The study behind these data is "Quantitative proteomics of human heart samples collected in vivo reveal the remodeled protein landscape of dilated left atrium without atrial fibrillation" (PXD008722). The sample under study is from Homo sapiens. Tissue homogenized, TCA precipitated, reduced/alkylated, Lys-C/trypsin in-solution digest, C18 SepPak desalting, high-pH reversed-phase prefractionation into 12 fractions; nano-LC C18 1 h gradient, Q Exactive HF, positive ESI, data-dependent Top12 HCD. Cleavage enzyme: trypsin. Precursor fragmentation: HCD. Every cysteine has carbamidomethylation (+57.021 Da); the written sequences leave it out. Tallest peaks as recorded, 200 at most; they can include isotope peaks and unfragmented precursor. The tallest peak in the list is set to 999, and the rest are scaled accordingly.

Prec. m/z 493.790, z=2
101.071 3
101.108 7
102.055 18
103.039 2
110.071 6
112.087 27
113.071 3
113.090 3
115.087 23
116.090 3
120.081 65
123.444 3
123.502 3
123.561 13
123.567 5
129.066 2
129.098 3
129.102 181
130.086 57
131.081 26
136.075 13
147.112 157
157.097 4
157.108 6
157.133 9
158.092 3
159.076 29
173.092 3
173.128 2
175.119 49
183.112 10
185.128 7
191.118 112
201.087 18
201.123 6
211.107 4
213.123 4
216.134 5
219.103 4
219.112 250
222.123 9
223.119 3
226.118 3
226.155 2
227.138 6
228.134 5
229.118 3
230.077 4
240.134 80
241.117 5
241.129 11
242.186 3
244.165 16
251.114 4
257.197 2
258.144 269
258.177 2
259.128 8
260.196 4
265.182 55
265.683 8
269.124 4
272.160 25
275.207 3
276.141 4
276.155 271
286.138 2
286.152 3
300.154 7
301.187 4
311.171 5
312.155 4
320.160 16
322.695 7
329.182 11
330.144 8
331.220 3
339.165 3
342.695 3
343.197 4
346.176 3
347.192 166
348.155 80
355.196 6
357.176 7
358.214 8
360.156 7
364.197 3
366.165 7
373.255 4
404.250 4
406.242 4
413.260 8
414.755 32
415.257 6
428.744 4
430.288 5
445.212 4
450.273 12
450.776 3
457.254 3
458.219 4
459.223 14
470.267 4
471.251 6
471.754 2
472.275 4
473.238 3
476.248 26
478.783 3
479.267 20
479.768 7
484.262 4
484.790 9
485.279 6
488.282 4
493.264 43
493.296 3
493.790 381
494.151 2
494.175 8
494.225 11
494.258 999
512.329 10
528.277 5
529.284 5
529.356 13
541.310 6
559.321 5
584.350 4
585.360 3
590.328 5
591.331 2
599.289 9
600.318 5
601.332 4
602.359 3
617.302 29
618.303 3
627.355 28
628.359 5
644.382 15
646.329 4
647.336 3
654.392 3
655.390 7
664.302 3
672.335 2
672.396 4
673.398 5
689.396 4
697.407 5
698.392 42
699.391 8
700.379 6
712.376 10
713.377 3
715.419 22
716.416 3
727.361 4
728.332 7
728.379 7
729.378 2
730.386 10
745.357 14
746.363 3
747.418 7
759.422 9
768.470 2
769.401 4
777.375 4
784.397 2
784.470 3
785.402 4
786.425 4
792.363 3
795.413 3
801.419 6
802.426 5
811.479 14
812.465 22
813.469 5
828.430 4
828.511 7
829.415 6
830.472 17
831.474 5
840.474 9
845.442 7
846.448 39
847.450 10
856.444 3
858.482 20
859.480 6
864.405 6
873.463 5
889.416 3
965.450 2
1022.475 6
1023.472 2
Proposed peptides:
1. SALADVVRR 0.99
PTMs: none; Chemical formula: C41H75N15O13; Monoisotopic mass: 985.5669 Da; Matched intensity: 20%; Bonds covered: 8 of 8; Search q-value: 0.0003; Species: Homo sapiens; Precursor neutral mass: 985.565 Da; Order not shown by the fragments: none
Annotation: 175.119 is y_1 | 331.220 is y_2 | 430.288 is y_3 | 529.356 is y_4 | 265.182 is y_4²⁺ | 644.382 is y_5 | 322.695 is y_5²⁺ | 715.419 is y_6 | 358.214 is y_6²⁺ | 828.511 is y_7 | 414.755 is y_7²⁺ | 450.273 is y_8²⁺ | 159.076 is b_2 | 272.160 is b_3 | 343.197 is b_4 | 458.219 is b_5 | 812.465 is b_8 | 157.108 is y_1-H2O | 158.092 is y_1-NH3 | 413.260 is y_3-NH3 | 512.329 is y_4-NH3 | 627.355 is y_5-NH3 | 697.407 is y_6-H2O | 698.392 is y_6-NH3 | 811.479 is y_7-NH3 | 406.242 is y_7-NH3²⁺ | 131.081 is a_2 | 244.165 is a_3 | 784.470 is a_8 | 485.279 is precursor-NH3²⁺ | 493.790 is precursor²⁺ | 112.087 is Imm-R-NH3 | 113.090 is Imm-R-NH3 M+1 | 265.683 is y_4²⁺ M+1 | 415.257 is y_7²⁺ M+1 | 450.776 is y_8²⁺ M+1 | 628.359 is y_5-NH3 M+1 | 699.391 is y_6-NH3 M+1 | 716.416 is y_6 M+1 | 813.469 is b_8 M+1